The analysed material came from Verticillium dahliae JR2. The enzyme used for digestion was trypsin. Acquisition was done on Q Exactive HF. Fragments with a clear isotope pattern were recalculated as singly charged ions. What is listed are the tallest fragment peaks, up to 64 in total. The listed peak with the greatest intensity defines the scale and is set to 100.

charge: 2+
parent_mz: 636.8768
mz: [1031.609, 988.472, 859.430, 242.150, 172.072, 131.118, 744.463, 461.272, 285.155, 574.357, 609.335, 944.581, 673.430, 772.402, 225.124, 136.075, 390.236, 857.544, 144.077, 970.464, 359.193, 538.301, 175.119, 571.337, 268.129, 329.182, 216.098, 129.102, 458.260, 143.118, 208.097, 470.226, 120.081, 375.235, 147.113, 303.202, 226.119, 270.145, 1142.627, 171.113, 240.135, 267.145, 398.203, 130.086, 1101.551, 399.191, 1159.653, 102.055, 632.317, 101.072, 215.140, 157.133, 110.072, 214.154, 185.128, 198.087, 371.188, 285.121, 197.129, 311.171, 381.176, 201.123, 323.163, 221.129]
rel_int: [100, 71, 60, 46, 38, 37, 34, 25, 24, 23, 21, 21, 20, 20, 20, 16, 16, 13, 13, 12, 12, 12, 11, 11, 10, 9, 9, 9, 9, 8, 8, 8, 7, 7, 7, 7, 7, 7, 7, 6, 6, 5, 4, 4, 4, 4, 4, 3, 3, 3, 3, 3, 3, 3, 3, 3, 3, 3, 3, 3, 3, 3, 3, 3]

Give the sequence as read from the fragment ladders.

Since the precursor at m/z 636.8768 has charge 2+, its neutral mass is 1271.739 Da.

y ions in order from the C-terminus, measured from water plus a proton (19.018):
y1 147.113: +128.095 = K
y ion 303.202: +156.089 = a mass that would fit R, or G + V
y ion 390.236: +87.034 = S
y ion 461.272: +71.036 = A
y ion 574.357: +113.085 = L/I
y ion 673.430: +99.073 = V
y ion 744.463: +71.033 = A
y ion 857.544: +113.081 = L/I
y ion 944.581: +87.037 = S
y ion 1031.609: +87.028 = S
From the last y ion to the intact peptide (MH+): 241.14 = a mass that would fit L/I + Q

b ions: N-terminus first, starting mass one proton (1.007):
b2 242.150: +241.143 = a mass that would fit L/I + Q
b3 329.182: +87.032 = S

That gives {241.143}SSLAVLAS{156.089}K; these steps do not settle the rest. L stands for leucine or isoleucine, which have the same mass.

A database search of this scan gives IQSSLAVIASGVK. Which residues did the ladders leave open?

241.143 = IQ (calculated 241.143)
156.089 = GV (calculated 156.090)
Whole peptide: calculated 1271.745 Da, measured 1271.739.

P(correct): 0.99
Peak labels: 101.072 -> immonium Q, 129.102 -> y1-H2O, 130.086 -> y1-NH3, 143.118 -> internal-AV-CO, 147.113 -> y1, 157.133 -> internal-LA-CO, 171.113 -> internal-AV, 185.128 -> internal-LA, 198.087 -> internal-QS-H2O, 201.123 -> internal-SL, 214.154 -> a2, 216.098 -> internal-QS, 225.124 -> b2-NH3, 242.150 -> b2, 303.202 -> y3, 311.171 -> b3-H2O, 329.182 -> b3, 359.193 -> internal-SSLA, 390.236 -> y4, 398.203 -> b4-H2O, 399.191 -> b4-NH3, 461.272 -> y5, 571.337 -> y12-H2O^2, 574.357 -> y6, 673.430 -> y7, 744.463 -> y8, 857.544 -> y9, 944.581 -> y10, 1031.609 -> y11